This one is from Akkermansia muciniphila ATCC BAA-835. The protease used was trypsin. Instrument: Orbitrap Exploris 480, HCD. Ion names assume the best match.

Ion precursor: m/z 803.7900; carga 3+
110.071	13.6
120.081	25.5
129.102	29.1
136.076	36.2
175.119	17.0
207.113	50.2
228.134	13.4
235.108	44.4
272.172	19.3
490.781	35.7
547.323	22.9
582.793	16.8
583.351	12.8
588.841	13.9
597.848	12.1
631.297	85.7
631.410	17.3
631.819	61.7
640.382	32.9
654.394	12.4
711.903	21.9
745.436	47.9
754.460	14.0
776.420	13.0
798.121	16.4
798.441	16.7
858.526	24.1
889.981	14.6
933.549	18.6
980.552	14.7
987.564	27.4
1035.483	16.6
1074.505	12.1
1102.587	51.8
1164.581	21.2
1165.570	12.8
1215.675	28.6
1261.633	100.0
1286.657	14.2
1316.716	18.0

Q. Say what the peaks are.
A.
175.119	y1
745.436	y6
858.526	y7
987.564	y8
1102.587	y9
1215.675	y10
1316.716	y11
583.351	b5
640.382	b6
980.552	b9
490.781	b9(2+)
547.323	b10(2+)
597.848	b11(2+)
654.394	b12(2+)
711.903	b13(2+)
776.420	b14(2+)
889.981	b16(2+)
588.841	b11-H2O(2+)
798.121	parent-NH3(3+)
228.134	int. LN
120.081	imm. F

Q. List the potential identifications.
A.
- LLREAGPKDLTLDELNPVFLR 0.99

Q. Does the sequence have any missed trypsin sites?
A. Missed sites: 2, after R3 and K8.

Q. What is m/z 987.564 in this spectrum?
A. At m/z 987.564: y8, corresponding to the last 8 residues (ELNPVFLR), charge 1+.

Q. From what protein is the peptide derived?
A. ATP-dependent dethiobiotin synthetase BioD (bioD, B2UNC5), residues 49 to 69.